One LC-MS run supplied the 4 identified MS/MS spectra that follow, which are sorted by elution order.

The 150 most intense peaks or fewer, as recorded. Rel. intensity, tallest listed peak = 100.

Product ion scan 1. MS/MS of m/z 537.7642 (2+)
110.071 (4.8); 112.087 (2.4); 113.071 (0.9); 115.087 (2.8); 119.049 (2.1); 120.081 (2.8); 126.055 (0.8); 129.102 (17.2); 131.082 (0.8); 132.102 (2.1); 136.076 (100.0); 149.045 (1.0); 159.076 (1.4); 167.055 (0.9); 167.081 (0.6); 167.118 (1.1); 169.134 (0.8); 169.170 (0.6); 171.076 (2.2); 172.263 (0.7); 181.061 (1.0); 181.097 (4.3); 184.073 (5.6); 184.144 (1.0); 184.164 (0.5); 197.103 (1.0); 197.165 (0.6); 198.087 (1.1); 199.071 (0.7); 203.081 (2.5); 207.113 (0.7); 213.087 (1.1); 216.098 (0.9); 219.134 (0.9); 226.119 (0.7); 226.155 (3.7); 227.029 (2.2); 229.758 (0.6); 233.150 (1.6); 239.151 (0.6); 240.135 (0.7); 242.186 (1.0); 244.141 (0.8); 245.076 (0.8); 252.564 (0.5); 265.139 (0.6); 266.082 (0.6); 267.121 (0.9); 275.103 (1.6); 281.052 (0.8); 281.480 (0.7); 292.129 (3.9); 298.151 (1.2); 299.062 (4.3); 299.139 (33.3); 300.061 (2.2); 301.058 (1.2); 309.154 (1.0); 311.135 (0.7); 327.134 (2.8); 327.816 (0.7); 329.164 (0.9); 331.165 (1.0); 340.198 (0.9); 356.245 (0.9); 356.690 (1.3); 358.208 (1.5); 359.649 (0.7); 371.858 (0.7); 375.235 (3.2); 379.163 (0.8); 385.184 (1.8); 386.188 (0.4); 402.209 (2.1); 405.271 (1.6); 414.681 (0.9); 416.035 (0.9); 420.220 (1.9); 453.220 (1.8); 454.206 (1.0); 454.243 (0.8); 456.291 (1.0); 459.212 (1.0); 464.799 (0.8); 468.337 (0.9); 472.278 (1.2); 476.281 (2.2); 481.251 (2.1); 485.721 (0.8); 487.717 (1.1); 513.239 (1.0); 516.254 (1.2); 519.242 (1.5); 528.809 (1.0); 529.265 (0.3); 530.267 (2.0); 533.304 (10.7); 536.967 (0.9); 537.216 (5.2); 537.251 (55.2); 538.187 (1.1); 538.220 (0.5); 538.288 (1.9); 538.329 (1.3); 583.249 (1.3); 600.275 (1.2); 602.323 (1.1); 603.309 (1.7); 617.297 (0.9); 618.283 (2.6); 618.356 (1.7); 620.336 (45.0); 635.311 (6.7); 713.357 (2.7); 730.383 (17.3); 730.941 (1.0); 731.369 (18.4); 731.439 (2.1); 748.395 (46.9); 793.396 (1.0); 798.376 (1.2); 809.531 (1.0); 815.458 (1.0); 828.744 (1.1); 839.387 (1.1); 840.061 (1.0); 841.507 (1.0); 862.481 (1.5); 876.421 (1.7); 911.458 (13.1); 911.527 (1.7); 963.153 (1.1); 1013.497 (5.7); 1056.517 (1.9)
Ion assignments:
  132.102 y1
  219.134 y2
  375.235 y3
  476.281 y4
  533.304 y5
  620.336 y6
  748.395 y7
  911.458 y8
  327.134 b2
  358.208 y3-NH3
  602.323 y6-H2O
  603.309 y6-NH3
  730.383 y7-H2O
  731.369 y7-NH3
  299.139 a2
  131.082 internal GT-CO
  159.076 internal GT
  198.087 internal QS-H2O
  216.098 internal QS
  244.141 internal RS
  292.129 internal YQ
  379.163 internal YQS
  402.209 internal SGTR
  112.087 immonium R-NH3
  136.076 immonium Y
Peptide: YYQSGTRSL - confident
Mods: none
Calculated mass: 1073.5142 Da
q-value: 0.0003
Protein match: Nardilysin (NRDC, O43847)
Precursor neutral mass: 1073.514 Da

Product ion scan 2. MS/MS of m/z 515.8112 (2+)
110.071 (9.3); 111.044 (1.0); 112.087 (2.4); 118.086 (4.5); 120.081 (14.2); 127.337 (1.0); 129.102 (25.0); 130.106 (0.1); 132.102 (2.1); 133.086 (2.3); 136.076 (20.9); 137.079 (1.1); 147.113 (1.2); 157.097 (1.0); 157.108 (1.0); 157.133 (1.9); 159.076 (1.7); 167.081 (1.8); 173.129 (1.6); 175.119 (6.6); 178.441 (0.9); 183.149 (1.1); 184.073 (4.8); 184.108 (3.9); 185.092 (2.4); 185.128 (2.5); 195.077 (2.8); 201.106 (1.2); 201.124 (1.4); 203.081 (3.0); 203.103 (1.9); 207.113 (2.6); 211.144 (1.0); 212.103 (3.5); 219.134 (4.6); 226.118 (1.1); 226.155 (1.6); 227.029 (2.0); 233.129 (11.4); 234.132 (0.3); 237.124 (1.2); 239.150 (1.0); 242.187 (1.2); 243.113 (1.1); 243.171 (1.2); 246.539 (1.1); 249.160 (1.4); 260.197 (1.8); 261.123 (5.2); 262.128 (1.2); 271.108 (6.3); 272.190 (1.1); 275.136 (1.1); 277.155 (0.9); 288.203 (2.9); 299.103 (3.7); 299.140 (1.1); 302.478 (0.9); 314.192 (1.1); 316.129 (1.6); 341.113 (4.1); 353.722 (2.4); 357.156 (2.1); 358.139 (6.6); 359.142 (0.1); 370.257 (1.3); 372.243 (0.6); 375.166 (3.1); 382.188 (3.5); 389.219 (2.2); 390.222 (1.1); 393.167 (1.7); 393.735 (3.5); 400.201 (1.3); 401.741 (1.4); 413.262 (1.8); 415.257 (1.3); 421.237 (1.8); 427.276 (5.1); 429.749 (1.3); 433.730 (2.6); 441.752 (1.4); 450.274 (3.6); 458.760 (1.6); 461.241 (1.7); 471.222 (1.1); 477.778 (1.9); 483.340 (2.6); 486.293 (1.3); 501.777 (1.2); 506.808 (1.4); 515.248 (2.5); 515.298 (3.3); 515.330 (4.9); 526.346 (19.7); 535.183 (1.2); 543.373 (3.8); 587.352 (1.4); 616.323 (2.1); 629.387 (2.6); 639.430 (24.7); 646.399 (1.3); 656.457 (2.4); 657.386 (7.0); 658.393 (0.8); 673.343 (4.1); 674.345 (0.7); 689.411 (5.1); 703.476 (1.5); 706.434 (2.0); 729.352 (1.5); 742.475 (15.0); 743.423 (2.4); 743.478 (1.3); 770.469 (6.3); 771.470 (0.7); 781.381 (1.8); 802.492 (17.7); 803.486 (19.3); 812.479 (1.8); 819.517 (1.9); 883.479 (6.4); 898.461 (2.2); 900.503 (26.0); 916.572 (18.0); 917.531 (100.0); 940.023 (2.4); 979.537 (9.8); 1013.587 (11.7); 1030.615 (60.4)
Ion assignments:
  132.102 y1
  288.203 y2
  543.373 y4
  272.190 y4^2
  656.457 y5
  819.517 y6
  916.572 y7
  212.103 b2
  375.166 b3
  743.423 b6
  427.276 y3-NH3
  526.346 y4-NH3
  639.430 y5-NH3
  802.492 y6-NH3
  450.274 y7-NH3^2
  195.077 b2-NH3
  357.156 b3-H2O
  358.139 b3-NH3
  471.222 b4-NH3
  441.752 b7-NH3^2
  184.108 a2
  506.808 precursor-H2O^2
  1030.615 precursor
  112.087 immonium R-NH3
  136.076 immonium Y
  137.079 immonium Y+i
  359.142 b3-NH3+i
Peptide: NPYLVRRI - confident
Mods: none
Calculated mass: 1029.6083 Da
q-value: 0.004
Protein match: Metastasis-associated protein MTA2 (MTA2, O94776)
Precursor neutral mass: 1029.608 Da

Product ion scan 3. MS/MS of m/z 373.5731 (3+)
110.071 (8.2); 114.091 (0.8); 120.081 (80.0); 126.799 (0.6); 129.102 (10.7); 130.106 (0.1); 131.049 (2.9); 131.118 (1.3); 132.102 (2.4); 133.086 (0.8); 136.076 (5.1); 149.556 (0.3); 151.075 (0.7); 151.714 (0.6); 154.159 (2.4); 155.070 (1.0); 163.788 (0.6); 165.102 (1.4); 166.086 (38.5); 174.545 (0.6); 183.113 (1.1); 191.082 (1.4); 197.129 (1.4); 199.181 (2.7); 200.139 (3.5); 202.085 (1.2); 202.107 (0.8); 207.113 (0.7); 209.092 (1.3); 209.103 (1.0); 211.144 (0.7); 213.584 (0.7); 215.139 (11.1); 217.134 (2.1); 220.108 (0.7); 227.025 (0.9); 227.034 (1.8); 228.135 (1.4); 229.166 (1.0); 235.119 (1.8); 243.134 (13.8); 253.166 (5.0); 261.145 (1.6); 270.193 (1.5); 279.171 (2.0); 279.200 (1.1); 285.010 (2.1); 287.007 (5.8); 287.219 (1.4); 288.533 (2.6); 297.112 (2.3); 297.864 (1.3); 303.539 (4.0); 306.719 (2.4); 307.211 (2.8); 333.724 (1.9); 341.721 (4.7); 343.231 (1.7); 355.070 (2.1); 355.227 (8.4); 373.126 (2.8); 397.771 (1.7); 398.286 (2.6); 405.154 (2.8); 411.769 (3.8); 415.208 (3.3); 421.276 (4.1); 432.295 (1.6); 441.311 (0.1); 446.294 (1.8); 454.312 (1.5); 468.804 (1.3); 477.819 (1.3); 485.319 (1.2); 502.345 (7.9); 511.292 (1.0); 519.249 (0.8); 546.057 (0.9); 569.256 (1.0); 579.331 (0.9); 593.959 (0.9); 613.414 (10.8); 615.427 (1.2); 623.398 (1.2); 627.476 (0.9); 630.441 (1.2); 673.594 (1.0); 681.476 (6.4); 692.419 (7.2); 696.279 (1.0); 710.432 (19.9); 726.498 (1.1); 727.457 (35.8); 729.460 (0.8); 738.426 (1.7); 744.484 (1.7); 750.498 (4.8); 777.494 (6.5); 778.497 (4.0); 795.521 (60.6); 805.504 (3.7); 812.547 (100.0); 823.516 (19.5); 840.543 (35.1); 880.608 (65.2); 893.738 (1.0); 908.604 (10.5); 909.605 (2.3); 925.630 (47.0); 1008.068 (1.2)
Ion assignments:
  166.086 y1
  279.171 y2
  270.193 b2
  398.286 b3
  485.319 b4
  613.414 b5
  307.211 b5^2
  727.457 b6
  840.543 b7
  253.166 b2-NH3
  710.432 b6-NH3
  355.227 b6-H2O^2
  823.516 b7-NH3
  411.769 b7-H2O^2
  468.804 b8-NH3^2
  812.547 a7
  120.081 immonium F
Peptide: IRKSKNILF - confident
Mods: none
Calculated mass: 1117.6972 Da
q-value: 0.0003
Precursor neutral mass: 1117.697 Da

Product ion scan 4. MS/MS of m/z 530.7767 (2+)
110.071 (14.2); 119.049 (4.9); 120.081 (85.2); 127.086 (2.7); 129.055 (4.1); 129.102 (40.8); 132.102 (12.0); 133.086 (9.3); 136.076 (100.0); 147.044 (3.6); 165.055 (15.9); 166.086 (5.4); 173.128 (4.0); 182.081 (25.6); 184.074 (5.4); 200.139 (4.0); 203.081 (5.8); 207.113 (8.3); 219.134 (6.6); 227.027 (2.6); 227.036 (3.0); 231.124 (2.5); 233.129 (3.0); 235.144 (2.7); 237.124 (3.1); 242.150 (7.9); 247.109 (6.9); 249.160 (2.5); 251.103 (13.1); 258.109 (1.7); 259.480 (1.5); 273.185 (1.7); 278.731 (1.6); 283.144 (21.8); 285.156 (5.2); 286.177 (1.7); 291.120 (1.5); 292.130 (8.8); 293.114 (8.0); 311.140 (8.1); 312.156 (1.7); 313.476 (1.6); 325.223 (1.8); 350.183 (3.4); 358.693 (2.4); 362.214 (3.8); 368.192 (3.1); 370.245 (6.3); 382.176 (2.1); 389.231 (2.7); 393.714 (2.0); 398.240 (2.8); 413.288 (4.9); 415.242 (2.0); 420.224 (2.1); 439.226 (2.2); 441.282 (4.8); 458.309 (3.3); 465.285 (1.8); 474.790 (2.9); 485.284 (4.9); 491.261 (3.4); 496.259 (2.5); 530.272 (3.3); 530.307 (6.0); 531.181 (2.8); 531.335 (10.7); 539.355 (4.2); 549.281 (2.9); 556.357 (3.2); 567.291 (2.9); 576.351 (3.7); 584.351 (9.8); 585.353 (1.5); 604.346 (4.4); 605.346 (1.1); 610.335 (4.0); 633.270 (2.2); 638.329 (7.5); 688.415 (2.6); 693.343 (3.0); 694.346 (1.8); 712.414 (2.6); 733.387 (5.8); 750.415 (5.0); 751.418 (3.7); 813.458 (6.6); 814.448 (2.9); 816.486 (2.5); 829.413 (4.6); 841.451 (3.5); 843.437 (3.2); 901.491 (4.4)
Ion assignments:
  182.081 y1
  750.415 y7
  311.140 b2
  382.176 b3
  567.291 b5
  638.329 b6
  292.130 y2-H2O
  293.114 y2-NH3
  733.387 y7-NH3
  549.281 b5-H2O
  283.144 a2
  610.335 a6
  200.139 internal AK
  242.150 internal LQ
  370.245 internal KGAL
  420.224 internal YAKG
  120.081 immonium F
  136.076 immonium Y
  751.418 y7+i
Peptide: FYAKGALQY - confident
Mods: none
Calculated mass: 1059.5389 Da
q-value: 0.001
Protein match: Importin subunit beta-1 (KPNB1, Q14974)
Precursor neutral mass: 1059.539 Da

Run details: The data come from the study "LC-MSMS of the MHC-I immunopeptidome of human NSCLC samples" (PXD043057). Species sampled: Homo sapiens. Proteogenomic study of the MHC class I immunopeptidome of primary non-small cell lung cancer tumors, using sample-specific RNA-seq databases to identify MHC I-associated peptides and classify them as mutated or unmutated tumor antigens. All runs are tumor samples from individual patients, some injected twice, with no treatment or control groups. Experimental condition: material: lung tumor tissue; clinical group: non-small cell lung carcinoma; extract: MHC class I immunoprecipitation (W6/32), eluted peptides. No protease digestion was performed before the peptides were measured. The peptides were measured on orbitrap.